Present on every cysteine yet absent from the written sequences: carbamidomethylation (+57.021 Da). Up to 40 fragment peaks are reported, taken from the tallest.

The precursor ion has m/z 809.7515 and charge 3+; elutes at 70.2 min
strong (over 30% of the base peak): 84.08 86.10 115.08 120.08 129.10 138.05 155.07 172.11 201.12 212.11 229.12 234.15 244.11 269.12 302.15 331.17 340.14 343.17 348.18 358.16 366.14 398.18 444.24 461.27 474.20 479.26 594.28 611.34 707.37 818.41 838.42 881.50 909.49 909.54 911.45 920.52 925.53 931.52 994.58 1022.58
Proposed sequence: GGPGFGDPIERDLNAILEDLNSK
Chance of being right: 90%
Other contenders: none
Modifications: none
Matched intensity: 46%
Cleavages seen: 8 of 22
Precursor neutral mass: 2426.233 Da
Order not shown by the fragments: G1-P3, F5-D7, P8-A15, L17-D19, S22-K23
Assigned peaks:
86.10 imm L/I
129.10 y1-H2O+
212.11 b3+
234.15 y2+
269.12 b4+
302.15 PGF internal
331.17 y3-NH3+
348.18 y3+
358.16 LED internal
398.18 b5-H2O+
444.24 y4-NH3+
461.27 y4+
474.20 PGFGD internal
818.41 y7+
920.52 y16++
931.52 y8+

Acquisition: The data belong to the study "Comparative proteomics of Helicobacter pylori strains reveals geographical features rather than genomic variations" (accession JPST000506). Experimental condition: organism: Helicobacter pylori. Cleaved with trypsin.